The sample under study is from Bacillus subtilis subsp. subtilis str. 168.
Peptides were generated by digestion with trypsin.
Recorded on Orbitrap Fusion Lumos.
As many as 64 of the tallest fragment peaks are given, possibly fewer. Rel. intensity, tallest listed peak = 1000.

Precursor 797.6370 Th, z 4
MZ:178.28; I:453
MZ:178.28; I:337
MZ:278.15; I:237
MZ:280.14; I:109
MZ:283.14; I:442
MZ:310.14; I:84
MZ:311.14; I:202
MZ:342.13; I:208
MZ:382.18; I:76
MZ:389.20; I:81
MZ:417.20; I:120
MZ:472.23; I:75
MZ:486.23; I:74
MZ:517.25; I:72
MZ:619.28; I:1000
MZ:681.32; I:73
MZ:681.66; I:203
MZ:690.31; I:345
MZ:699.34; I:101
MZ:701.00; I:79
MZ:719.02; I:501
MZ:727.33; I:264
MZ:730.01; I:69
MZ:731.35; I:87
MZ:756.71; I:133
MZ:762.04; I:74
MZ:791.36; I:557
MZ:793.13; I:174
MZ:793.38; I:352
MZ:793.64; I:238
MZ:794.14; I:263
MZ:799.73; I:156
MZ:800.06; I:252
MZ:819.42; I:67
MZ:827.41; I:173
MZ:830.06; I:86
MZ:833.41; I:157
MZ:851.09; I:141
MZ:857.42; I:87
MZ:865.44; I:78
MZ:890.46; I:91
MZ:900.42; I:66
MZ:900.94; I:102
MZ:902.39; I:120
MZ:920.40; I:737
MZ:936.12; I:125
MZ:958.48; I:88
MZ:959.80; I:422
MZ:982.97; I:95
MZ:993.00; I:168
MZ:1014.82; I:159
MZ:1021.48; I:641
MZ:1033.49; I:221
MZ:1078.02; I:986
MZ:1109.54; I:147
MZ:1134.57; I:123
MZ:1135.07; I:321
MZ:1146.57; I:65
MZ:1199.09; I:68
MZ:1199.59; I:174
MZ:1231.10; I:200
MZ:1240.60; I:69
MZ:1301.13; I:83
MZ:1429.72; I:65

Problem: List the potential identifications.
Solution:
  FYAAHHPFTMPVREDLELIETAPEDMK, 99%

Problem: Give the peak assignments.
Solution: 619.28 is y5+, 1078.02 is b18++, 920.40 is y8+, 1021.48 is b17++, 791.36 is y7+, 719.02 is b18+++, 283.14 is a2+, 959.80 is y25+++, 793.38 is p-NH3++++, 690.31 is y6+, 1135.07 is b19++ iso1, 727.33 is b6+, 800.06 is b20+++ iso1, 793.64 is p-NH3++++ iso1, 278.15 is y2+, 1033.49 is y9+, 342.13 is int PED, 311.14 is b2+, 1231.10 is y21++, 793.13 is p-H2O++++, 1199.59 is b20++ iso1, 993.00 is y17++, 833.41 is b21+++, 799.73 is b20+++, 756.71 is b19+++, 936.12 is y24+++, 1134.57 is b19++, 417.20 is int AAHH, 902.39 is y8-H2O+, 280.14 is int AAH, 699.34 is a6+, 310.14 is y5++, 382.18 is b3+, 486.23 is b8++, 681.32 is b17+++, 517.25 is y9++, 1240.60 is b21-H2O++, 1199.09 is b20++, 900.42 is b15++, 1146.57 is y10+

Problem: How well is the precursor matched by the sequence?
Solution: The error is +1.1 ppm, given a calculated m/z of 797.6361.

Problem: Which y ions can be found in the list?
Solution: y2, y5, y6, y7, y8, y9, y10, y17, y21, y24 and y25.

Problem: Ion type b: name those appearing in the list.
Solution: b2, b3, b6, b8, b15, b17, b18, b19, b20 and b21.

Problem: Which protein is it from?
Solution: Aspartate--tRNA(Asp/Asn) ligase (aspS, O32038), residues 447 to 473.